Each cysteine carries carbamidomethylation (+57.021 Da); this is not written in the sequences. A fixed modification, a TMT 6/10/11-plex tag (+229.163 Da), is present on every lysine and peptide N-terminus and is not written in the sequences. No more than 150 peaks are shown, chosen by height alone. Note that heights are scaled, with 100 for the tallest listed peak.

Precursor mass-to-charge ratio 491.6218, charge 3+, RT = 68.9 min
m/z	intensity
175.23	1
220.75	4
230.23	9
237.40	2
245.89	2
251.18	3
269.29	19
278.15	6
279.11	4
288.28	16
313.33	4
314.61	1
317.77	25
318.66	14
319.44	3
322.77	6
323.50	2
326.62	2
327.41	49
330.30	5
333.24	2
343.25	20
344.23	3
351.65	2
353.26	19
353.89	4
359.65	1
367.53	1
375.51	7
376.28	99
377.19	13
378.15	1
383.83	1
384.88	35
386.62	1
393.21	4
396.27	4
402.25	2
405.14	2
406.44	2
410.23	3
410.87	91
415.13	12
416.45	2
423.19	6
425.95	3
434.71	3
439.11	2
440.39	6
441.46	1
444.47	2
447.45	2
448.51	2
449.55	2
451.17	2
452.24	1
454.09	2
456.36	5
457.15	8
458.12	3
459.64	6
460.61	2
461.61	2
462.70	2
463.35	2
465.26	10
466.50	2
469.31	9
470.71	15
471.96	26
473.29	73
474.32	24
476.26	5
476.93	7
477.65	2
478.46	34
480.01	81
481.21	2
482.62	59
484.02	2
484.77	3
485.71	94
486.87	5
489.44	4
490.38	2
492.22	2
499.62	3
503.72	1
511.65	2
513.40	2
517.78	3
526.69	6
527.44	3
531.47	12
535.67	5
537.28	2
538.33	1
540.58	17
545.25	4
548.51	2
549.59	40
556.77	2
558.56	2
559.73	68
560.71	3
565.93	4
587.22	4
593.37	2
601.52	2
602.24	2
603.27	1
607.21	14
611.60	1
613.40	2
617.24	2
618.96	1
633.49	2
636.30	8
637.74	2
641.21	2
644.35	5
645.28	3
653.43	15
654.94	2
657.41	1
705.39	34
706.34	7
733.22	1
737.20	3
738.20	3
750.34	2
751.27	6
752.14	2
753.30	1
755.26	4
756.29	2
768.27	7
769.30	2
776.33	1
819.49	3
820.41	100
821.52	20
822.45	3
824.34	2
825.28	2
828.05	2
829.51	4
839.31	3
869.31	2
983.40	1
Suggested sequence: LPPPADYNK
Estimated probability: 99%
Mods: only the fixed ones | Intensity explained: 47% | Bonds covered: 7 of 8 | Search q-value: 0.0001 | Protein: RNA-binding protein FXR2 (Fxr2, Q9WVR4) | Precursor neutral mass: 1471.844 Da | Order taken from the database: Y7-N8
Peaks accounted for:
b(3)++ 269.29
b(4)++ 317.77
y(3)++ 327.41
b(1)+ 343.25
b(5)++ 353.26
y(1)+ 376.28
y(1)+ M+1 377.19
y(4)++ 384.88
b(6)++ 410.87
b(2)+ 440.39
b(2)+ M+1 441.46
parent-H2O+++ 485.71
b(8)-H2O++ 540.58
b(8)++ 549.59
y(3)+ 653.43
b(5)+ 705.39
b(5)+ M+1 706.34
b(6)+ 820.41
b(6)+ M+1 821.52

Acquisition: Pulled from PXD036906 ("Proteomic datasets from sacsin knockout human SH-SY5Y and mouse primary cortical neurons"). Source organism: Mus musculus. The protease used was trypsin. Peptides were fragmented with CID. Fragment masses are of low resolution, good to about 0.5 m/z.